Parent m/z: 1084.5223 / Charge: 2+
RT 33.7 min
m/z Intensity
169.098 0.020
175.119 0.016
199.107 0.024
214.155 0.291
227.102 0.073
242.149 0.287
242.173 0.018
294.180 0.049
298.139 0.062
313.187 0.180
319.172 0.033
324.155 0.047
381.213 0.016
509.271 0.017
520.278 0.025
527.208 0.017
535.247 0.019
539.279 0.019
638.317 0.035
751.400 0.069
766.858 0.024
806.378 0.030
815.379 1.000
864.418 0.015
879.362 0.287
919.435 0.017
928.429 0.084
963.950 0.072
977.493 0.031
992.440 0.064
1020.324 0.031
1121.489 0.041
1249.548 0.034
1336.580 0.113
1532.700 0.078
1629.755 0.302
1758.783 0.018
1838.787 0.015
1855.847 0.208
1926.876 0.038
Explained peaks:
- 175.119: y1
- 319.172: y3
- 535.247: y5
- 879.362: y8
- 992.440: y9
- 1121.489: y10
- 1249.548: y11
- 1336.580: y12
- 1532.700: y14
- 766.858: y14²⁺
- 1629.755: y15
- 815.379: y15²⁺
- 1758.783: y16
- 1855.847: y17
- 928.429: y17²⁺
- 1926.876: y18
- 963.950: y18²⁺
- 242.149: b2
- 313.187: b3
- 539.279: b5
- 806.378: y15-H2O²⁺
- 214.155: a2
- 169.098: int. AP
- 199.107: int. PE-CO
- 227.102: int. PE
- 294.180: int. PPV
- 298.139: int. APE
- 324.155: int. PEP
- 381.213: int. PPVS
- 509.271: int. PPVSQ
- 520.278: int. PEPPV
- 638.317: int. PPVSQE
Candidate peptides:
1) [Carbamidomethyl]-ALAPEPPVSQELPC[Carbamidomethyl]SSEGSR	70%
2) something unlisted	30%

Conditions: The sample was sourced from Homo sapiens. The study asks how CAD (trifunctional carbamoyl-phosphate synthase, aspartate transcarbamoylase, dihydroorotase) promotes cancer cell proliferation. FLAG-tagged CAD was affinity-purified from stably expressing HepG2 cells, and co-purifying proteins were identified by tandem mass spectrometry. The sample: strain: HepG2; material: cell lysate; genotype: stable expression of FLAG-tagged CAD; treatment: pull-down with bait FLAG-CAD; extract: anti-FLAG M2 affinity purification, on-bead tryptic digest. The protein sample was treated with trypsin for digestion. Which instrument and fragmentation? Q Exactive and HCD.